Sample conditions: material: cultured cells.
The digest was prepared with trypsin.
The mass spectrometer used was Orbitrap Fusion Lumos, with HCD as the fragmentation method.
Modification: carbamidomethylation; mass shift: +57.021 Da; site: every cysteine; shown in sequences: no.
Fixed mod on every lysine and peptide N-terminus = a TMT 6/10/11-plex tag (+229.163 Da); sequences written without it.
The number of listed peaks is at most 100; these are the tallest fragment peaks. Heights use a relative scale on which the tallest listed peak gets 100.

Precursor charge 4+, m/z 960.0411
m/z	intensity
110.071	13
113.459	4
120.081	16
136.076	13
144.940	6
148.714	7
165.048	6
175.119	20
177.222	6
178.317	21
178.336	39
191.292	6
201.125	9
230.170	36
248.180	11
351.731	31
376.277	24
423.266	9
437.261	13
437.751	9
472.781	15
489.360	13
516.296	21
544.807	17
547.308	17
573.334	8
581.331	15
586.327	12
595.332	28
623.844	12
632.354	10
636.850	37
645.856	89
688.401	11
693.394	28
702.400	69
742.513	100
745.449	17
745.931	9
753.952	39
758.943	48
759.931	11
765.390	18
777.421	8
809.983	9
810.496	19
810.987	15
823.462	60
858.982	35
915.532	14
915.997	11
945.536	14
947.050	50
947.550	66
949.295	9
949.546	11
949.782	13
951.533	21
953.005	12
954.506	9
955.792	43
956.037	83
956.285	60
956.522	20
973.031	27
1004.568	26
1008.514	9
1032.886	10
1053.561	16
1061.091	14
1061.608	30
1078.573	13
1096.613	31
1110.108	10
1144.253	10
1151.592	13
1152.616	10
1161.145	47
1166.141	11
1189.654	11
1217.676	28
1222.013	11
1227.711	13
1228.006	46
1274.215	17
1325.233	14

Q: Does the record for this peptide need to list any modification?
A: The answer is no.

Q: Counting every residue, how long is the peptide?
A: A total of 29 residues.

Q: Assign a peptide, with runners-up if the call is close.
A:
* KDGNASGTTLLEALDCILPPTRPTDKPLR, confident, 99%

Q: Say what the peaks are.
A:
m/z 175.119: y1
m/z 230.170: cleaved tag
m/z 248.180: y4^3
m/z 351.731: b2^2
m/z 437.261: b4^2
m/z 472.781: b5^2
m/z 516.296: b6^2
m/z 544.807: b7^2
m/z 586.327: b8-H2O^2
m/z 595.332: b8^2
m/z 636.850: b9-H2O^2
m/z 645.856: b9^2
m/z 693.394: b10-H2O^2
m/z 702.400: b10^2
m/z 742.513: y4
m/z 745.449: y11-NH3^2
m/z 753.952: y11^2
m/z 758.943: b11^2
m/z 810.496: y12^2
m/z 823.462: b12^2
m/z 858.982: b13^2
m/z 915.532: b14^2
m/z 947.050: y14^2
m/z 947.550: y14^2 M+1
m/z 955.792: p-NH3^4
m/z 956.037: p-NH3^4 M+1
m/z 956.285: p-NH3^4 M+2
m/z 973.031: b15^2
m/z 1004.568: y15^2
m/z 1061.091: y16^2
m/z 1096.613: y17^2
m/z 1152.616: y18-NH3^2
m/z 1161.145: y18^2
m/z 1166.141: b18^2
m/z 1189.654: b8
m/z 1217.676: y19^2
m/z 1274.215: y20^2

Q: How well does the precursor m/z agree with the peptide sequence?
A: Calculated m/z: 960.0432; error: -2.2 ppm.

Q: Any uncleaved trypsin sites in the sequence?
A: 1 found, after K1.

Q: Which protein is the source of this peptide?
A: Elongation factor 1-alpha 1 (EEF1A1, P68104), residues 219 to 247 (not unique: other genes encoding it, 1).